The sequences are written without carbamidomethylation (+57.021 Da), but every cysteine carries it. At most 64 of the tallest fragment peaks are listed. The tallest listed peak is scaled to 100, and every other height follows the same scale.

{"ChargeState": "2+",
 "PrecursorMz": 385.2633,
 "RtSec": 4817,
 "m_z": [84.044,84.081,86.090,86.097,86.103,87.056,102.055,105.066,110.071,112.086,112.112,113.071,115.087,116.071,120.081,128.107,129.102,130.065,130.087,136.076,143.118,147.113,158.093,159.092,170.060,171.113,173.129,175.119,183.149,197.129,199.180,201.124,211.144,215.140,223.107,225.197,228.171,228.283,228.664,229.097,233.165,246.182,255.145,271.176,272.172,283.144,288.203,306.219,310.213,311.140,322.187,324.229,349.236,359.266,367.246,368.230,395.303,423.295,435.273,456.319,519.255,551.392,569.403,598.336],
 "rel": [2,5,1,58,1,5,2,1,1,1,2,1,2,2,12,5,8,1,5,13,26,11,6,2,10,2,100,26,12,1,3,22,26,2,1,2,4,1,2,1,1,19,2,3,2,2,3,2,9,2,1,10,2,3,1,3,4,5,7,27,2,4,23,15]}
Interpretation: SILPIVK [0.95]
Mods: none | Molecular formula: C37H68N8O9 | Monoisotopic mass: 768.5109 Da | Error: +1.5 ppm | Share of listed intensity explained: 64% | Backbone bonds with an ion: 5 of 6 | Measured neutral mass: 768.512 Da | Order not shown by the fragments: S1-I2
Peaks accounted for:
- y1, 147.113
- y2, 246.182
- y3, 359.266
- y4, 456.319
- y4²⁺, 228.664
- y5, 569.403
- b2, 201.124
- y1-H2O, 129.102
- y1-NH3, 130.087
- y2-H2O, 228.171
- a2, 173.129
- LP-CO internal, 183.149
- LP internal, 211.144
- PIV internal, 310.213
- ILP internal, 324.229
- LPIV internal, 423.295
- imm. K-NH3, 84.081
- imm. L/I, 86.097

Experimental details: In terms of species, the sample is from Bombyx mori. Recorded for this sample: material: whole animal; time: egg, freshly laid (white); stage: egg. The peptides result from digestion with trypsin. The instrument was Orbitrap Exploris 480, and the fragmentation method was HCD.